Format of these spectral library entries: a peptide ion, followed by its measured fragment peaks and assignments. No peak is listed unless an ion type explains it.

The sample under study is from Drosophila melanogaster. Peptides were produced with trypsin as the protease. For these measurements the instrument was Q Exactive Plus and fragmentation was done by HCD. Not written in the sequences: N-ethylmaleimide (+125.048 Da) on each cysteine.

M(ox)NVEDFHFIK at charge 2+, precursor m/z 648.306
(102.055,34) [imm(E)]
(110.072,53) [imm(H)]
(120.081,81) [imm(F)]
(129.102,100) [y1-H2O]
(130.086,36) [y1-NH3]
(147.113,88) [y1]
(198.087,25) [b2-CH4SO]
(245.059,18) [b2-NH3]
(260.197,24) [y2]
(262.086,78) [b2]
(361.154,64) [b3]
(407.265,32) [y3]
(544.325,19) [y4]
(616.310,28) [precursor-CH4SO²⁺]
(639.793,21) [precursor-NH3²⁺]
(691.393,32) [y5]
(806.421,44) [y6]
(935.461,89) [y7]
(1034.524,37) [y8]
(1148.577,16) [y9]
Reliability: near certain

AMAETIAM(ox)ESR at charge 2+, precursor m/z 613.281
(86.097,37) [imm(L/I)]
(102.056,10) [imm(E)]
(175.090,100) [a2]
(175.119,17) [y1]
(203.085,98) [b2]
(262.151,19) [y2]
(274.122,39) [b3]
(284.124,14) [AET-H2O internal]
(302.135,13) [AET internal]
(391.195,15) [y3]
(486.202,17) [b5-H2O]
(503.239,12) [y9-H2O²⁺]
(538.229,14) [y4]
(545.269,18) [y5-CH4SO]
(599.287,11) [b6-H2O]
(609.267,80) [y5]
(658.349,9) [y6-CH4SO]
(722.351,49) [y6]
(759.401,19) [y7-CH4SO]
(823.399,66) [y7]
(888.444,14) [y8-CH4SO]
(952.440,36) [y8]
(959.484,24) [y9-CH4SO]
(1023.477,65) [y9]
Reliability: near certain

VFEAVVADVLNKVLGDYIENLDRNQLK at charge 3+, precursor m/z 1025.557
(219.149,32) [a2]
(247.144,37) [b2]
(277.118,7) [FE internal]
(300.155,8) [EAV internal]
(348.155,15) [FEA internal]
(376.187,25) [b3]
(399.224,8) [EAVV internal]
(419.228,7) [a4]
(447.224,59) [b4]
(518.297,16) [a5]
(546.292,47) [b5]
(645.362,14) [b6]
(658.400,18) [y5]
(703.376,8) [y11²⁺]
(789.399,5) [y13²⁺]
(831.424,7) [b8]
(900.500,6) [y24³⁺]
(943.509,21) [y25³⁺]
(992.532,14) [y26³⁺]
(1000.553,7) [y8]
(1016.545,15) [y17²⁺]
(1019.880,8) [precursor-NH3³⁺]
(1073.085,16) [y18²⁺]
(1122.618,19) [y19²⁺]
(1129.596,8) [y9]
(1180.134,34) [y20²⁺]
(1206.652,5) [y21-H2O²⁺]
(1207.140,10) [y21-NH3²⁺]
(1215.653,80) [y21²⁺]
(1242.679,6) [y10]
(1256.677,12) [y22-NH3²⁺]
(1265.187,100) [y22²⁺]
(1314.726,31) [y23²⁺]
(1350.239,20) [y24²⁺]
(1405.752,14) [y11]
(1414.763,25) [y25²⁺]
(1577.787,11) [y13]
(1690.879,7) [y14]
Reliability: near certain

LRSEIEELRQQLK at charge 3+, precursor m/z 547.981
(129.102,100) [y1-H2O]
(130.087,37) [y1-NH3]
(147.113,52) [y1]
(393.254,33) [y6²⁺]
(486.267,11) [b4]
(526.312,15) [LRQQ internal]
(542.306,21) [precursor-NH3³⁺]
(563.817,9) [b9²⁺]
(627.844,11) [b10²⁺]
(691.873,64) [b11²⁺]
(728.392,13) [b6]
(748.416,38) [b12²⁺]
(756.407,12) [y12-NH3²⁺]
(768.474,13) [y6-NH3]
(857.440,19) [b7]
Reliability: near certain

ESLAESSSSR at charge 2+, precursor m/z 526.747
(84.045,17) [imm(E-H2O)]
(86.097,100) [imm(L/I)]
(102.055,28) [a1]
(112.087,9) [imm(R-NH3)]
(175.119,34) [y1]
(199.072,20) [b2-H2O]
(217.082,12) [b2]
(262.152,9) [y2]
(312.156,63) [b3-H2O]
(349.183,12) [y3]
(383.193,21) [b4-H2O]
(436.216,17) [y4]
(523.247,98) [y5]
(634.278,13) [y6-H2O]
(652.290,91) [y6]
(723.327,70) [y7]
Reliability: near certain